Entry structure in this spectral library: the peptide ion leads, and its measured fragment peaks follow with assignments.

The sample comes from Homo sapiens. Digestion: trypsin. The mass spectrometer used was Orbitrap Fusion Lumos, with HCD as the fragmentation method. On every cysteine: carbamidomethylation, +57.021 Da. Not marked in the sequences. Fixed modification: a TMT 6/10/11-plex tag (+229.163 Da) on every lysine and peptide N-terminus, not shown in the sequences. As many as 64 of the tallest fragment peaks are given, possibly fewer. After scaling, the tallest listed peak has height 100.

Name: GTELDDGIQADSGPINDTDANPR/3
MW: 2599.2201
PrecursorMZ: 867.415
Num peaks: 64
143.117 2
155.081 5 internal GP
175.119 7 y1
178.323 11
183.149 15 internal PI-CO
211.144 2 internal PI
230.170 9 whole tag
231.061 3 internal DD
255.145 7 y2-NH3
272.172 22 y2
297.120 4
298.102 3
315.130 5 internal QAD
325.188 3 internal PIN
369.188 3 y3-NH3
386.213 5 y3
457.252 29 y4
459.226 5
492.764 4
515.772 2
517.283 17 b3
548.256 2 y10-NH3^2
556.771 3 y10^2
572.277 5 y5
602.367 3 a4
615.314 4
630.365 14 b4
647.388 3
673.326 22 y6
745.393 24 b5
776.848 2 y15-H2O^2
788.354 14 y7
842.414 2
859.434 2
860.420 33 b6
861.434 4
884.394 2 y8-H2O
885.369 6 y8-NH3
899.426 4 b7-H2O
902.396 38 y8
913.374 2
916.440 3
917.440 100 b7
984.523 2
1002.529 22 a8
1012.510 4 b8-H2O
1015.480 9 y9
1029.516 2
1030.525 40 b8
1112.532 35 y10
1158.580 15 b9
1169.552 22 y11
1170.570 3
1172.549 2
1221.594 3
1229.625 5 b10
1256.583 20 y12
1344.645 10 b11
1354.608 3
1371.609 13 y13
1431.691 3 b12
1442.647 9 y14
1470.685 3 b13-H2O
1488.698 3 b13
Confidence in the match: near certain, 99%

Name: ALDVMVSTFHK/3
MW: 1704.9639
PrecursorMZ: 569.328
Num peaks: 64
110.071 20 H immonium
120.081 23 F immonium
136.075 3
156.076 3
171.076 2
175.118 2
178.316 2
178.335 5
203.121 3 internal VM-CO
221.129 3
230.170 29 whole tag
231.116 2 internal VM
248.166 2
257.144 2
257.171 51 y2^2
273.211 2 a1
285.135 4 internal FH
300.138 2
301.207 5 b1
330.272 2
330.705 11 y3^2
341.196 2
376.276 66 y1
380.217 3
381.230 6 y4^2
386.261 2
406.737 3
407.231 2
414.292 5 b2
424.746 10 y5^2
429.751 4
464.261 4
474.279 4 y6^2
495.324 2 y2-H2O
513.335 71 y2
529.319 62 b3
557.322 2
563.326 2 precursor-H2O^3
600.392 4 a4
627.388 3
628.386 93 b4
660.403 27 y3
674.864 2
731.431 6 a5
758.424 3
759.426 100 b5
761.449 16 y4
774.929 3
775.427 4
794.477 2
812.462 6
830.484 5
848.481 33 y5
858.494 23 b6
927.516 12 b7-H2O
945.526 10 b7
947.547 9 y6
1010.554 4
1028.563 14 b8-H2O
1046.575 4 b8
1078.583 2 y7
1165.645 2 a9
1175.633 3 b9-H2O
1193.637 2 b9
Confidence in the match: near certain, 99%

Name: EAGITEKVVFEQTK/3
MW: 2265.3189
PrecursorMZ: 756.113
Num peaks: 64
120.081 7 F immonium
173.149 8
178.327 49
188.159 6
230.170 100 whole tag
331.219 17 a1
359.214 35 b1
376.276 33 y1
430.253 15 b2
477.324 26 y2
487.272 19 b3
560.803 6
572.362 10 a4
580.358 11
588.352 8 y3-NH3
594.357 46 b7^2
600.356 14 b4
605.382 31 y3
629.891 22
643.890 48 b8^2
679.931 8
693.423 35 b9^2
701.407 10 b5
716.418 6 y4-H2O
718.948 11 y8^2
719.450 17 y8^2 M+1
734.424 21 y4
741.772 24
750.110 8 precursor-H2O^3
750.443 21 precursor-NH3^3
766.959 16 b10^2
767.459 18 b10^2 M+1
817.481 5
830.445 19 b6
831.470 21 b11^2
833.987 8 y10^2
834.494 13 y10^2 M+1
847.466 8
881.494 57 y5
895.505 13 b12^2
896.014 19 b12^2 M+1
919.060 6
919.543 18
924.533 7
932.516 6
946.043 9 b13^2
954.554 14 y13^2
955.062 29 y13^2 M+1
980.562 35 y6
1019.078 14
1019.584 29
1031.577 7
1033.582 10
1046.594 9
1047.092 15
1055.099 29
1055.602 94
1079.628 15 y7
1103.609 6
1132.652 8
1187.701 6 b7
1230.725 6
1281.737 6
1286.771 6 b8
Confidence in the match: near certain, 99%